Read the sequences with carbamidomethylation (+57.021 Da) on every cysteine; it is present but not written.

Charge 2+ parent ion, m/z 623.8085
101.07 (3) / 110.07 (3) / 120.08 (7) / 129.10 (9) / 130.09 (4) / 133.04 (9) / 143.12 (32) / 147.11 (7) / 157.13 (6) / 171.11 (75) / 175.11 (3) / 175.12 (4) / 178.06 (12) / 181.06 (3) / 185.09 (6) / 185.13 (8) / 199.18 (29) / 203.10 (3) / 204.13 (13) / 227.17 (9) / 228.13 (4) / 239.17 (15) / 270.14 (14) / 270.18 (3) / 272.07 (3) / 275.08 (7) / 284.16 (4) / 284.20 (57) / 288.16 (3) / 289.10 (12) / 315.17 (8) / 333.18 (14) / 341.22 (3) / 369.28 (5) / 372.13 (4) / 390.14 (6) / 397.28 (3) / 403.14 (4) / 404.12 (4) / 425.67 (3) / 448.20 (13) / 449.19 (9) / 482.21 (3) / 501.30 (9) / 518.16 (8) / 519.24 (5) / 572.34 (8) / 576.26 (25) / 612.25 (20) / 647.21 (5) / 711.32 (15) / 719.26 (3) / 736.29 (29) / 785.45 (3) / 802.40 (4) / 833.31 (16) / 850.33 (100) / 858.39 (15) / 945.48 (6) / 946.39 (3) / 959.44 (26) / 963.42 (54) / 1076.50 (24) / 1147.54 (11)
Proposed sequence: VALINCGADEGK [99%]
Molecular formula: C51H87N15O19S
Calculated monoisotopic mass: 1245.6023 Da
Precursor error: +0.1 ppm
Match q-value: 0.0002
From protein: Large ribosomal subunit protein eL14 (LOC116297418, A0A6P8I8S8)
Location: 12-23
Ion assignments: 129.10 = y1-H2O, 130.09 = y1-NH3, 133.04 = immonium C(cam), 143.12 = a2, 147.11 = y1, 157.13 = int AL-CO, 171.11 = b2, 185.13 = int AL, 199.18 = int LI-CO, 204.13 = y2, 227.17 = int LI, 228.13 = int IN, 275.08 = int NC, 284.20 = b3, 289.10 = int CGA, 315.17 = y3-H2O, 333.18 = y3, 341.22 = int LIN, 369.28 = a4, 397.28 = b4, 403.14 = int NCGA, 404.12 = int CGAD, 425.67 = y8(2+), 448.20 = y4, 482.21 = y9(2+), 519.24 = y5, 576.26 = y6, 719.26 = y7-NH3, 736.29 = y7, 833.31 = y8-NH3, 850.33 = y8, 946.39 = y9-NH3, 963.42 = y9, 1076.50 = y10, 1147.54 = y11

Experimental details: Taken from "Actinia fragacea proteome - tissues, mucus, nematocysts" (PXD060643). The sample was prepared from Actinia fragacea. Recorded for this sample: material: nematocysts; extract: SDT buffer protein extract, trypsin digest. Peptides were produced with trypsin as the protease. Data acquired on Q Exactive HF.